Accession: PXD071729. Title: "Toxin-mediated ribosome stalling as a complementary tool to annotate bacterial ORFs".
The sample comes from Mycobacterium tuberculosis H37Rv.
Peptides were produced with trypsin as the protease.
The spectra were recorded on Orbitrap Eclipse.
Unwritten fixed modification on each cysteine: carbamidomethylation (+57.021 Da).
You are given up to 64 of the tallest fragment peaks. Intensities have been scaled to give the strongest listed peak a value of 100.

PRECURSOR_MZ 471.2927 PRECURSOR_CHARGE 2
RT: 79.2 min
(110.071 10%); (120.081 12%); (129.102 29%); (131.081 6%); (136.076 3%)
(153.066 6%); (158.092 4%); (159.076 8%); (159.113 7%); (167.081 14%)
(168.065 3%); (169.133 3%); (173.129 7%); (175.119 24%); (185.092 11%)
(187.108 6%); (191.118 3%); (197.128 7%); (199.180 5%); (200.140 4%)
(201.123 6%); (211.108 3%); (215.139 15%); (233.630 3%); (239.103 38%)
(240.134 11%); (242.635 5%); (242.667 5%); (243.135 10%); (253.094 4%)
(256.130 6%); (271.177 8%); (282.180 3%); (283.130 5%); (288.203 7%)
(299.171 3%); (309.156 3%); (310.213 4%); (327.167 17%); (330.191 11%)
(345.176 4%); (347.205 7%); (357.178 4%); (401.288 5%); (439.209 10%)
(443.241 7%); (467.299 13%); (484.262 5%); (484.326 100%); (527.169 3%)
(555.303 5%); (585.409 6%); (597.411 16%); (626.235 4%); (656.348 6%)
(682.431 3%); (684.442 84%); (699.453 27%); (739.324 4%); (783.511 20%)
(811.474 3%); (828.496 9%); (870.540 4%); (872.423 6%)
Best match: ASVSIPVLR
Match probability: 0.99
Not ruled out: -
Formula: C42H76N12O12; Monoisotopic mass: 940.5706 Da; Mass error: +0.3 ppm; Bonds covered: 7 of 8; Source protein: Indole-3-glycerol phosphate synthase (trpC, P9WFX7); Residues: 110-118
Assigned peaks: 484.326 is y4, 684.442 is y6, 175.119 is y1, 783.511 is y7, 327.167 is b4-H2O, 597.411 is y5, 467.299 is y4-NH3, 240.134 is b3-H2O, 271.177 is y2-NH3, 159.076 is b2, 159.113 is SV-CO internal, 197.128 is PV internal, 288.203 is y2, 173.129 is SI-CO internal, 187.108 is SV internal, 201.123 is SI internal, 131.081 is a2, 242.667 is y4++, 158.092 is y1-NH3, 345.176 is b4, 310.213 is IPV internal, 870.540 is y8, 169.133 is PV-CO internal